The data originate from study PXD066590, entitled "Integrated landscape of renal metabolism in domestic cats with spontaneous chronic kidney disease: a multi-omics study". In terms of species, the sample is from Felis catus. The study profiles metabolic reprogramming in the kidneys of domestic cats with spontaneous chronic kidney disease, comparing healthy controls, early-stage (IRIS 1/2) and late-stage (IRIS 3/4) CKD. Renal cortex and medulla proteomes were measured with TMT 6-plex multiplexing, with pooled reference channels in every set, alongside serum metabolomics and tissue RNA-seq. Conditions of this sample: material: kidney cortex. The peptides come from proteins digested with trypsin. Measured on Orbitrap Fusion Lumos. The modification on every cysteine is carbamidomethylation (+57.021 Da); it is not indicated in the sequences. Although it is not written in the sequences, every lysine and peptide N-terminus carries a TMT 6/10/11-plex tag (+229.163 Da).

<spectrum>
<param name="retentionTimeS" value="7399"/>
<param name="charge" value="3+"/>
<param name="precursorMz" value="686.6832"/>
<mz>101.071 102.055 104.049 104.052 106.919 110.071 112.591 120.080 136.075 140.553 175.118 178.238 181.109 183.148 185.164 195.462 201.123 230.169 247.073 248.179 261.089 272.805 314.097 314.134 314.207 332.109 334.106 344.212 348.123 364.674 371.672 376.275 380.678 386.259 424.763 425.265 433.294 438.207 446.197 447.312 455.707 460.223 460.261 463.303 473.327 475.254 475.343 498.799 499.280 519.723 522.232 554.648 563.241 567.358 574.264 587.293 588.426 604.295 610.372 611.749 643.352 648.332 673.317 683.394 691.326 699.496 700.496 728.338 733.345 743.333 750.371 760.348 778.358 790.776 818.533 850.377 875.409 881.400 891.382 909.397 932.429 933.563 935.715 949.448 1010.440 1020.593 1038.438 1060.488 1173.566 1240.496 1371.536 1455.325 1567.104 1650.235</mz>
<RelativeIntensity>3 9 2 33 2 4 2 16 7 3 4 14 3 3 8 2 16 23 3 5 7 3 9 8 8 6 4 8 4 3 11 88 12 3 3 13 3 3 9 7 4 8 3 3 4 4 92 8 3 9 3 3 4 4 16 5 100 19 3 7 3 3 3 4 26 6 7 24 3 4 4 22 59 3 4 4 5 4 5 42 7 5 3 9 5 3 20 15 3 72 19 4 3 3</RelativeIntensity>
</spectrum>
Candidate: NMESSMESDMVLVK
Chance of being right: 99%
Competing matches: none close
Mods: only the fixed ones
Elemental formula: C80[13C]8H150N18[15N]2O29S3
Mass error: +1.4 ppm
Bonds covered: 13 of 13
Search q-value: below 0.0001
Protein: Microtubule-associated protein (MAP4, A0ABI8AQJ9)
Protein's organism: Felis catus
Neutral mass: 2057.028 Da
Peak identities: y3+ = 588.43, y2+ = 475.34, y1+ = 376.28, b9+ = 1240.50, b5+ = 778.36, b6+ = 909.40, imm(M) = 104.05, b4+ = 691.33, intact tag = 230.17, b5-H2O+ = 760.35, b7+ = 1038.44, b3+ = 604.30, b10+ = 1371.54, imm(E) = 102.06, int. ESD-H2O = 314.10, b1+ = 344.21, int. ME = 261.09, int. ESD = 332.11, b6-H2O+ = 891.38, a7+ = 1010.44, y6+ = 933.56, y5+ = 818.53, int. MES = 348.12, b2+ = 475.25, a6+ = 881.40, int. SDM = 334.11, y7+ = 1020.59, b4-H2O+ = 673.32, int. DM = 247.07